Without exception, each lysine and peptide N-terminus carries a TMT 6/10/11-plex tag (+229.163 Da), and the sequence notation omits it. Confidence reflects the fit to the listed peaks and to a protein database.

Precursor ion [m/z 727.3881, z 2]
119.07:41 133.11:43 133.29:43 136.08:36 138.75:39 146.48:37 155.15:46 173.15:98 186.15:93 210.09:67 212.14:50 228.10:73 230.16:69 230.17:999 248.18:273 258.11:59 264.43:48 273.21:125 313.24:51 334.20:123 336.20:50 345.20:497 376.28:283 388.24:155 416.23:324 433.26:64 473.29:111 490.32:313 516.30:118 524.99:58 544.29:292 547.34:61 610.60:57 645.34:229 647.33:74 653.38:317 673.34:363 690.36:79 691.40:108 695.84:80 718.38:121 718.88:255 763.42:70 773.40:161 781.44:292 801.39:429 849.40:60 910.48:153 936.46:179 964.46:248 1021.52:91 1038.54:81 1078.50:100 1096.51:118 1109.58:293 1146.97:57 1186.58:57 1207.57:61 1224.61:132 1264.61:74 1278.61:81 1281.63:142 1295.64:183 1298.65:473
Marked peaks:
376.28  y1 +K
490.32  y2 +N
653.38  y3 +Y
781.44  y4 +Q
910.48  y5 +E
1038.54  y6 +Q
1109.58  y7 +A
345.20  b1 +D
416.23  b2 +A
544.29  b3 +Q
673.34  b4 +E
801.39  b5 +Q
964.46  b6 +Y
1078.50  b7 +N
473.29  y2-NH3
1021.52  y6-NH3
388.24  a2
516.30  a3
645.34  a4
773.40  a5
936.46  a6
718.38  precursor-H2O++
718.88  precursor-NH3++
258.11  internal QE
136.08  imm Y
230.17  intact tag
Candidate: DAQEQYNK
Estimated confidence: 0.99
PTMs: only the fixed ones
Chemical formula: C57[13C]8H102N14[15N]2O21
Bond coverage: 7 of 7
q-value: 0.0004
From protein: Protein diaphanous homolog 1 (DIAPH1, A0A8C0M2C3)
Location: 1107-1114
Species: Canis lupus
Order not fixed by the main ion series: none

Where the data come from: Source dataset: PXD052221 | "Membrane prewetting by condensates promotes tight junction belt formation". organism=Canis lupus familiaris. Experimental condition: strain: MDCK-II. Cleavage enzyme: trypsin. Analysis was carried out on Orbitrap Fusion Lumos.